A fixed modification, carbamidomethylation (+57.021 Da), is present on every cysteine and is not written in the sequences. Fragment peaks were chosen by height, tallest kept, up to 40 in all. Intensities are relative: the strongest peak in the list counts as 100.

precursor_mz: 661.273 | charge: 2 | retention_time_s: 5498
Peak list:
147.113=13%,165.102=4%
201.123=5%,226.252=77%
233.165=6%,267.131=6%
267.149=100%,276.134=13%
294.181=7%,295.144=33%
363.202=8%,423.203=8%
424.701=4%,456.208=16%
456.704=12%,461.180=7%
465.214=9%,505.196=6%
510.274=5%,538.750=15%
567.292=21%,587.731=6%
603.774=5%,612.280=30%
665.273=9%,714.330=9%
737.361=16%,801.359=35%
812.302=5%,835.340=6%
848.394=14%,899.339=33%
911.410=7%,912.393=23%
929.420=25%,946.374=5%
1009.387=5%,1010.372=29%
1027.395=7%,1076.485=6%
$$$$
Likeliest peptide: FFQSM(ox)GFS(ph)FK
P(correct): 99%
Theoretical neutral mass: 1320.5250 Da
Bonds covered: 8 of 9
Matched peaks: a2 = 267.149, y7-H3PO4 = 801.359, y7 = 899.339, b2 = 295.144, precursor-H3PO4++ = 612.280, y8-NH3 = 1010.372, y8-H3PO4 = 929.420, y5-H3PO4 = 567.292, y9-H3PO4++ = 538.750, y1 = 147.113, int FQ = 276.134, y6-H3PO4 = 714.330, y5 = 665.273, y8-H3PO4++ = 465.214, b3 = 423.203, y3-H3PO4 = 363.202, y2 = 294.181, y3 = 461.180, y8 = 1027.395, y8-H2O++ = 505.196, y9-H3PO4 = 1076.485, y9++ = 587.731, y7-CH4SO = 835.340, y6 = 812.302, y4-H3PO4 = 510.274, y8-H2O = 1009.387

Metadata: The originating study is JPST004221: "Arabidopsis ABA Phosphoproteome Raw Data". Species: Arabidopsis thaliana. The sample: strain: Col-0; genotype: wild type; material: root; treatment: abscisic acid (ABA); dose: 50 µM; time: 0 min; extract: phosphopeptide enrichment (HAMMOC). Enzyme: trypsin. Data were collected with HCD fragmentation on Q Exactive.